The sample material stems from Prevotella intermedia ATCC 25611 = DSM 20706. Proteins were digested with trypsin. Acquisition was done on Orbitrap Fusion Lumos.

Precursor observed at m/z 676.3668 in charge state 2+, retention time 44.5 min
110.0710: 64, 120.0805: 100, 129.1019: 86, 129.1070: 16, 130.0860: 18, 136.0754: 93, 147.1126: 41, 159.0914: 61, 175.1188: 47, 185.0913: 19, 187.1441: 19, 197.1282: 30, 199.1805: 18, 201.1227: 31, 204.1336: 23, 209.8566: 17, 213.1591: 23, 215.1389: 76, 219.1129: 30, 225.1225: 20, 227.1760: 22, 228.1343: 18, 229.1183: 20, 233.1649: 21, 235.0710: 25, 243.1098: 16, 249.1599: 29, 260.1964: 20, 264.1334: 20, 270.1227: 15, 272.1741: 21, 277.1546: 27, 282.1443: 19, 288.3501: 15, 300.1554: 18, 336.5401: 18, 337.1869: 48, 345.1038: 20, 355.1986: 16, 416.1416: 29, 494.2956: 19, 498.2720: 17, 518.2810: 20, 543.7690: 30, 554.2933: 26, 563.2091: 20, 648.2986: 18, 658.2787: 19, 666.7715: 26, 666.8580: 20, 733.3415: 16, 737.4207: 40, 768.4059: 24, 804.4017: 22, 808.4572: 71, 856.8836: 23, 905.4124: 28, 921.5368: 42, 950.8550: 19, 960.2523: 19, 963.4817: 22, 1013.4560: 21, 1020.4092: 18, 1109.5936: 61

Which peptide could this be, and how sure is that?
EIGMIASGVAYIK, secure, 99%

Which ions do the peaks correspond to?
  136.0754 immonium Y
  129.1019 y1-H2O+
  215.1389 a2+
  808.4572 y8+
  1109.5936 y11+
  921.5368 y9+
  147.1126 y1+
  737.4207 y7+
  260.1964 y2+
  518.2810 y10-NH3++
  225.1225 b2-H2O+
  494.2956 y4+
  282.1443 b3-H2O+
  300.1554 b3+
  130.0860 y1-NH3+
  228.1343 int. GVA

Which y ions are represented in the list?
y1, y2, y4, y7, y8, y9 and y11.

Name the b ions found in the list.
b3.

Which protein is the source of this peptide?
Probable endolytic peptidoglycan transglycosylase RlpA (rlpA, A0A2M8TI23), residues 102 to 114.